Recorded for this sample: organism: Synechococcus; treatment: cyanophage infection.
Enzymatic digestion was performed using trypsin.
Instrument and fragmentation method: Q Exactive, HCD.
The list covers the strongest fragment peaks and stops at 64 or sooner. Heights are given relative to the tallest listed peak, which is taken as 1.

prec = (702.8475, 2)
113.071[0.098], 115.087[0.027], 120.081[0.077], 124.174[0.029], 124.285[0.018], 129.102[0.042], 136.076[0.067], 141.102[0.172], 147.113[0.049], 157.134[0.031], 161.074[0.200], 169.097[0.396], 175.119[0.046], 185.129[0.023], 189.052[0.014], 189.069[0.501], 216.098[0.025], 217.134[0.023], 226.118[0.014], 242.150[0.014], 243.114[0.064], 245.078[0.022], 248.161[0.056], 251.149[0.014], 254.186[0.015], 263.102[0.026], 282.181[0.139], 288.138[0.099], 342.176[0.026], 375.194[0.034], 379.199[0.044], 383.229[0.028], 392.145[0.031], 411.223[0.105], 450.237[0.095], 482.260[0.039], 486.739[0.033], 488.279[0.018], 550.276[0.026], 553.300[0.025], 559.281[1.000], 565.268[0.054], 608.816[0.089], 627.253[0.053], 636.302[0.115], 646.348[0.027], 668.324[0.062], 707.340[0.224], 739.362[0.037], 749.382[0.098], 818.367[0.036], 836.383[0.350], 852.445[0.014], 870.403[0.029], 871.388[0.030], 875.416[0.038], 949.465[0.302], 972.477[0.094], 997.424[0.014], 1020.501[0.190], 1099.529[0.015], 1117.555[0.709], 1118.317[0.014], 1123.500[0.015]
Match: GMVPAIEAADAMTK
How sure: 99%
Could also be: n/a
Mods: none
Chemical formula: C59H101N15O20S2
Calculated monoisotopic mass: 1403.6789 Da
Intensity explained: 80%
Backbone bonds with an ion: 12 of 13
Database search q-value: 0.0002
Order not shown by the fragments: G1-M2
Explained peaks: y_1-H2O at 129.102 | internal-PA-CO at 141.102 | y_1 at 147.113 | internal-AI-CO at 157.134 | a_2 at 161.074 | internal-PA at 169.097 | internal-AI at 185.129 | b_2 at 189.069 | y_2 at 248.161 | internal-PAI at 282.181 | b_3 at 288.138 | y_3 at 379.199 | internal-PAIE at 411.223 | y_4 at 450.237 | internal-PAIEA at 482.260 | y_11-H2O²⁺ at 550.276 | internal-PAIEAA at 553.300 | y_11²⁺ at 559.281 | y_5 at 565.268 | y_12²⁺ at 608.816 | y_6 at 636.302 | y_7 at 707.340 | y_8-H2O at 818.367 | y_8 at 836.383 | y_9 at 949.465 | y_10 at 1020.501 | y_11 at 1117.555